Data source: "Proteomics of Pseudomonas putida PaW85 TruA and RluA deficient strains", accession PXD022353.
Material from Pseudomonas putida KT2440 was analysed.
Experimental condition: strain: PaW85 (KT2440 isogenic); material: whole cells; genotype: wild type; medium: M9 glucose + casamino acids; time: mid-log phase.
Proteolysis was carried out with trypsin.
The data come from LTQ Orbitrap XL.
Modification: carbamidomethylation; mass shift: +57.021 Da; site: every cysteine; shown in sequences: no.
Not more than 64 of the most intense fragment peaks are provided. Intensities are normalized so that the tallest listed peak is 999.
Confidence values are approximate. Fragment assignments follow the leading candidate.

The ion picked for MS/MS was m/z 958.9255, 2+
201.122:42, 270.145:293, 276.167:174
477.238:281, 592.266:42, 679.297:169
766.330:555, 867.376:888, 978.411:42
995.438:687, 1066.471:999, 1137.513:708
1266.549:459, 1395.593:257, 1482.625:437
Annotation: 201.122 = b2+; 270.145 = b3-H2O+; 276.167 = y2+; 477.238 = y4+; 592.266 = y5+; 679.297 = y6+; 766.330 = y7+; 867.376 = y8+; 978.411 = y9-NH3+; 995.438 = y9+; 1066.471 = y10+; 1137.513 = y11+; 1266.549 = y12+; 1395.593 = y13+; 1482.625 = y14+
Leading candidate: VTSFSEEAAQTSSDSNTR (confidence 99%)
Modifications: none; Formula: C76H121N23O35; Precursor error: -1.6 ppm; Bond coverage: 13 of 17; From protein: ATP-dependent protease ATPase subunit HslU (hslU, Q88D27); Observed mass: 1915.836 Da; Stretches of unproven order: V1-T2, S3-F4, S15-N16, T17-R18